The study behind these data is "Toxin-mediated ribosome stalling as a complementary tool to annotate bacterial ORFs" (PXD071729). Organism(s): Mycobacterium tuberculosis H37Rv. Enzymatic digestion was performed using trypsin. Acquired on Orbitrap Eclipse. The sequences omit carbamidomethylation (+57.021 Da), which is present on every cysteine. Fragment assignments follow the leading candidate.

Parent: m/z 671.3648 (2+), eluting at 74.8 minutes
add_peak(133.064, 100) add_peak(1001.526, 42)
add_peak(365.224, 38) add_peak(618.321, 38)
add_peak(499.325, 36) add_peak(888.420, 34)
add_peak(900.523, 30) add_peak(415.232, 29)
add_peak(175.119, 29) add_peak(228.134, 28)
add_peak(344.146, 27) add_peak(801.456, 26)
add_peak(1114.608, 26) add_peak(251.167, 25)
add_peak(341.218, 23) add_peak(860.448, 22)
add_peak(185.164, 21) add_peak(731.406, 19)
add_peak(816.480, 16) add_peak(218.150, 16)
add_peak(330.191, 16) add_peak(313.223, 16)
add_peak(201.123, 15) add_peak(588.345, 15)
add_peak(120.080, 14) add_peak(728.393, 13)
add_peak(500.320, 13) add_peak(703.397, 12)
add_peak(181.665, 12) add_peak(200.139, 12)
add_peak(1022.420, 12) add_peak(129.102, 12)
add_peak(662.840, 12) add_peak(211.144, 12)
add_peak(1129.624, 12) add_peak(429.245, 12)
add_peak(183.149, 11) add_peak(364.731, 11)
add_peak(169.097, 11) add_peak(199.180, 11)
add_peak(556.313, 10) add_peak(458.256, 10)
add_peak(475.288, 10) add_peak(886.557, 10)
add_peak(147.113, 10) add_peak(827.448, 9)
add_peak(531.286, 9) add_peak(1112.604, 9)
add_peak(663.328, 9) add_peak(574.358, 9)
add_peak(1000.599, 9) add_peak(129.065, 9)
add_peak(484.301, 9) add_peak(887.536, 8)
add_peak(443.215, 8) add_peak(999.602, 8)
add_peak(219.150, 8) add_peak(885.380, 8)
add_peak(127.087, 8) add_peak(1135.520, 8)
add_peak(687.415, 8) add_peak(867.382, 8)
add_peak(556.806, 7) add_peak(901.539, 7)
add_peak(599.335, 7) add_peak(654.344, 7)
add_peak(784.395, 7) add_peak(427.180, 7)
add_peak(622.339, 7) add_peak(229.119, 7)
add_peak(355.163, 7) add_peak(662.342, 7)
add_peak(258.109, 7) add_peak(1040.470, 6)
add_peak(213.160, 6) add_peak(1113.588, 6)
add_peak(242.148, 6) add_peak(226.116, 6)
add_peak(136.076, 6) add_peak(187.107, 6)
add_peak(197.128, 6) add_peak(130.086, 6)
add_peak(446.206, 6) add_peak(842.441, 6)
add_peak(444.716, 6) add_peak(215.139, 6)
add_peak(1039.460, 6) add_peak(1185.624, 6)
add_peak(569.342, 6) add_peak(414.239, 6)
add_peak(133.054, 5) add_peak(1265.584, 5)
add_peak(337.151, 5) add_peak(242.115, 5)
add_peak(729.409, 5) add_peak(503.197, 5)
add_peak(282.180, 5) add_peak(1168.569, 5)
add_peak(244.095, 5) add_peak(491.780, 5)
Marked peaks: 147.113 [y1 +K]; 218.150 [y2 +A]; 499.325 [y5 +PAI]; 728.393 [y7 +ND]; 888.420 [y8 +C]; 444.716 [y8^2+]; 228.134 [b3 +GGI]; 341.218 [b4 +I]; 129.102 [y1-H2O]; 130.086 [y1-NH3]; 201.123 [y2-NH3]; 313.223 [y3-H2O]; 200.139 [a3]; 282.180 [int(PAI)]
Potential peptides:
- GGIILCNDPAIAK | 99%
Calculated monoisotopic mass: 1340.7122 Da; Precursor error: +2.1 ppm; Bond coverage: 7 of 12; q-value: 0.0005; Protein's organism: Mycobacterium tuberculosis; Residues whose order the peaks leave open: G1-I3, N7-D8, P9-I11
Probably co-isolated: VIQNALEVSQLK [z=2] - 213.160 [b2]; 475.288 [y4]; 574.358 [y5]; 703.397 [y6]; 816.480 [y7]; 1129.624 [y10]